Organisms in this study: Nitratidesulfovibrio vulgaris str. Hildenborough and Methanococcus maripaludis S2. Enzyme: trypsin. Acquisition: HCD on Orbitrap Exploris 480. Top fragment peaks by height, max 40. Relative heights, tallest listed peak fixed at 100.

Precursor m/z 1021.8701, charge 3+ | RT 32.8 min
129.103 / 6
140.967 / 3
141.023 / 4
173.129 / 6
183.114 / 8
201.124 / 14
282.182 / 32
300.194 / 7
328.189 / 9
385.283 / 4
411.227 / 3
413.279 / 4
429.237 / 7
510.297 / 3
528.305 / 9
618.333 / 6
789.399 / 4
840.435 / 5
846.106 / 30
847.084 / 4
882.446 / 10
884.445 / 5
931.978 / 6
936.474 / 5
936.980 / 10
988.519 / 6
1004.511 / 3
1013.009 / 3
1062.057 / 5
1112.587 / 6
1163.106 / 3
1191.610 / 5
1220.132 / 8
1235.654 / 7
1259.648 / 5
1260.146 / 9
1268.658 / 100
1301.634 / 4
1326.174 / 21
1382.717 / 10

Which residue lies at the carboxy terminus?
The residue is arginine (R).

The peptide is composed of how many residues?
Its length is 28 residues.

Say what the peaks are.
618.33 -> y5, 1235.65 -> y10, 789.40 -> y13++, 882.45 -> y15++, 931.98 -> y16++, 988.52 -> y17++, 1062.06 -> y18++, 1112.59 -> y19++, 1163.11 -> y20++, 1191.61 -> y21++, 1220.13 -> y22++, 1268.66 -> y23++, 1326.17 -> y24++, 1382.72 -> y25++, 201.12 -> b2, 300.19 -> b3, 413.28 -> b4, 528.31 -> b5, 840.44 -> b9, 1259.65 -> y23-H2O++, 1260.15 -> y23-NH3++, 183.11 -> b2-H2O, 282.18 -> b3-H2O, 510.30 -> b5-H2O, 173.13 -> a2, 385.28 -> a4, 328.19 -> internal-VLD, 429.24 -> internal-TVLD

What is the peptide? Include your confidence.
VTVLDPGGTTFLVGEQVDKGEFRVENTR (very strong)

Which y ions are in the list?
y5, y10, y13, y15, y16, y17, y18, y19, y20, y21, y22, y23, y24 and y25.

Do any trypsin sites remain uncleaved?
The sequence shows 2: after K19 and R23.

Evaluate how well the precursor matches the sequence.
With a calculated m/z of 1021.8630, the error comes to +6.9 ppm.